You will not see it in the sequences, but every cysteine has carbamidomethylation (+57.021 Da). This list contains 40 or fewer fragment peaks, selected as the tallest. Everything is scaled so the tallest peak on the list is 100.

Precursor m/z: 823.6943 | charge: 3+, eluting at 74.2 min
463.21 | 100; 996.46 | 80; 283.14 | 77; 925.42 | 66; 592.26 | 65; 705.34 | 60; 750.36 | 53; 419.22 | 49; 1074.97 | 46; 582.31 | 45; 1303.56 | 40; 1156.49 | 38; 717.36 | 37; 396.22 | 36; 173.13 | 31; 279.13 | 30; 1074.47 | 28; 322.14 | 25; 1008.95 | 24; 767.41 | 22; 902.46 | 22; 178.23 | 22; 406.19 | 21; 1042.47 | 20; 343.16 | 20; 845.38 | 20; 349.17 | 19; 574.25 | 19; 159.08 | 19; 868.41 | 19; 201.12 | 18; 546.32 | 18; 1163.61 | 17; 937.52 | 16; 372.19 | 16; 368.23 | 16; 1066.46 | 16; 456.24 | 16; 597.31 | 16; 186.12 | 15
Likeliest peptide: SAYPGQITSNM(ox)FCAGYLEGGKDS
Confidence: 75%
Next best: SAYP(ox)GQITSNMFCAGYLEGGKDS, probability 25%
Protein's organism: Bos taurus
Observed mass: 2468.061 Da
Assignments for the leading candidate: 349.17 is y3; 406.19 is y4; 463.21 is y5; 592.26 is y6; 705.34 is y7; 868.41 is y8; 925.42 is y9; 996.46 is y10; 1156.49 is y11; 1303.56 is y12; 1074.47 is y20^2; 159.08 is b2; 322.14 is b3; 717.36 is b7; 574.25 is y6-H2O; 1042.47 is y20-CH4SO^2; 186.12 is int(GK); 283.14 is int(PGQ); 372.19 is int(EGGK); 396.22 is int(PGQI); 1074.97 is y20^2 13C

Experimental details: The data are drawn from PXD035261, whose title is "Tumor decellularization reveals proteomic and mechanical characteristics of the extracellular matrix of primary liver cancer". Material from Homo sapiens was analysed. The study characterizes the extracellular matrix of primary liver cancers (hepatocellular carcinoma and cholangiocarcinoma) by decellularizing tumor and adjacent liver tissue and profiling the matrix proteome, alongside mechanical testing. Tumor and adjacent non-tumor matrix scaffolds from patients were analyzed by label-free proteomics, some with repeat injections. Proteins were proteolysed with trypsin. MS2 spectra: HCD, acquired on Orbitrap Fusion Lumos.